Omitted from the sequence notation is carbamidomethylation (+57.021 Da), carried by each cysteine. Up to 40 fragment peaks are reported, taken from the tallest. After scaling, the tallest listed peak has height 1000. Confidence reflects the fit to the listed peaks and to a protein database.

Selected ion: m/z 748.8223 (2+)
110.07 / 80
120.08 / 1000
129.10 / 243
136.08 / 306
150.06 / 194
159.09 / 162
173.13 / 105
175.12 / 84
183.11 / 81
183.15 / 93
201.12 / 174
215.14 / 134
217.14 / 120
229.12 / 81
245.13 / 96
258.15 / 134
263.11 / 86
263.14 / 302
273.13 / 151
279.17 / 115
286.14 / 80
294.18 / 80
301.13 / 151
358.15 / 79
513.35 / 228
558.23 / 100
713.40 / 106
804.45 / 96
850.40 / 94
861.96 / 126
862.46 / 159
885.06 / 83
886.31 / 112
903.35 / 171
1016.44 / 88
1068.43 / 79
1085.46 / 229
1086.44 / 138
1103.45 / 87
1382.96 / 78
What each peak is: 150.06 (y1 +M), 263.14 (y2 +I), 301.13 (b2 +NW), 358.15 (b3 +G), 558.23 (b5 +AE), 903.35 (b8 +TDE), 1016.44 (b9 +L), 1103.45 (b10 +S), 245.13 (y2-H2O), 886.31 (b8-NH3), 1085.46 (b10-H2O), 1086.44 (b10-NH3), 273.13 (a2), 159.09 (imm W)
Peptide matches:
  NWGAETDELSMIM (99%)
Formula: C63H97N15O23S2 | Calculated mass: 1495.6323 Da | Mass error: -1.5 ppm | Intensity explained: 34% | Bond coverage: 8 of 12 | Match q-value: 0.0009 | Protein: Small ribosomal subunit protein eS12 (RPS12, P48589) | Location: 125-137 | Protein's organism: Saccharomyces cerevisiae

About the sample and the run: The sample was prepared from Saccharomyces cerevisiae. The study asks how glucose availability, via the Ras-cAMP-PKA pathway, regulates histone H3K4 trimethylation through phosphorylation of the demethylase Jhd2 by the PKA subunit Tpk2. Affinity purification-mass spectrometry of tagged Jhd2 and Tpk2 from yeast was used to find interacting proteins and to map Jhd2 phosphorylation sites (S321, S340). Experimental condition: material: affinity-purified protein complexes from cell lysate; medium: YPD rich medium; time: grown to OD600 1.0; extract: anti-FLAG or IgG bead affinity purification, on-bead trypsin digest. Enzyme used for proteolysis: trypsin. Note that the data were acquired on Q Exactive HF with HCD fragmentation.